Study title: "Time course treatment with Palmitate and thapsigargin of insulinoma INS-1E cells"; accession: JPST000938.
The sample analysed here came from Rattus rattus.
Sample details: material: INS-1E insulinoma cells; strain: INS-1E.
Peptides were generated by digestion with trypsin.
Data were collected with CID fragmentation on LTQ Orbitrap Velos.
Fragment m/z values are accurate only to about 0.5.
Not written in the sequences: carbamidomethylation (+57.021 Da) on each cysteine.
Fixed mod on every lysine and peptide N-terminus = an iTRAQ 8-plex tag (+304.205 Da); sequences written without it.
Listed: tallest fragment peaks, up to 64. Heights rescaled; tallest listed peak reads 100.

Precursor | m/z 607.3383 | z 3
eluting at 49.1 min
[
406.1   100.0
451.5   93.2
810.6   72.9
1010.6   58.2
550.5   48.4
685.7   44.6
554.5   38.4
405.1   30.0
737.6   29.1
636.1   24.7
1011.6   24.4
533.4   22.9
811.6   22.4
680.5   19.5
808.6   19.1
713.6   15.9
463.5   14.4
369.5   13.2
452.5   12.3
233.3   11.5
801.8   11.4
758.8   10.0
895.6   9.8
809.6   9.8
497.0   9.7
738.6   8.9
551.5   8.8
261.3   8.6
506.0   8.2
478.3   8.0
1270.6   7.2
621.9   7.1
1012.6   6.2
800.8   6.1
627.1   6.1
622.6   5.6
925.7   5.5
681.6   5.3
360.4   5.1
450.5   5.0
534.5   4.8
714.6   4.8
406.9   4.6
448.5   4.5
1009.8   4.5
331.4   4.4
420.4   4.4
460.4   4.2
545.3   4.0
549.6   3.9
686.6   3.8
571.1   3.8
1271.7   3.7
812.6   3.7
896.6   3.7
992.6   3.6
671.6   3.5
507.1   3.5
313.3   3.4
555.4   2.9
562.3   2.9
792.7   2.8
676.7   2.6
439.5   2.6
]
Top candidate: DIFGASDPYVK
Conf.: 99%
Modified residues: only the fixed ones
Molecular formula: C70[13C]14H130N18[15N]2O24
Monoisotopic mass: 1818.9977 Da
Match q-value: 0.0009
Protein: HECT-type E3 ubiquitin transferase (Nedd4l, F1LRN8)
Measured neutral mass: 1818.993 Da
Residues the ladder does not order: none
Fragment assignments: 369.5 [b4++], 405.1 [b5++], 406.1 [y4++], 420.4 [b1], 439.5 [b6-H2O++], 448.5 [b6++], 451.5 [y1], 452.5 [y1 13C], 463.5 [y5++], 497.0 [b7-H2O++], 506.0 [b7++], 533.4 [b2], 534.5 [b2 13C], 550.5 [y2], 551.5 [y2 13C], 554.5 [b8++], 571.1 [y8++], 627.1 [b9-H2O++], 636.1 [b9++], 680.5 [b3], 681.6 [b3 13C], 685.7 [b10++], 713.6 [y3], 714.6 [y3 13C], 737.6 [b4], 738.6 [b4 13C], 792.7 [y4-H2O], 808.6 [b5], 809.6 [b5 13C], 810.6 [y4], 811.6 [y4 13C], 895.6 [b6], 896.6 [b6 13C], 925.7 [y5], 1010.6 [b7], 1011.6 [b7 13C], 1270.6 [b9], 1271.7 [b9 13C]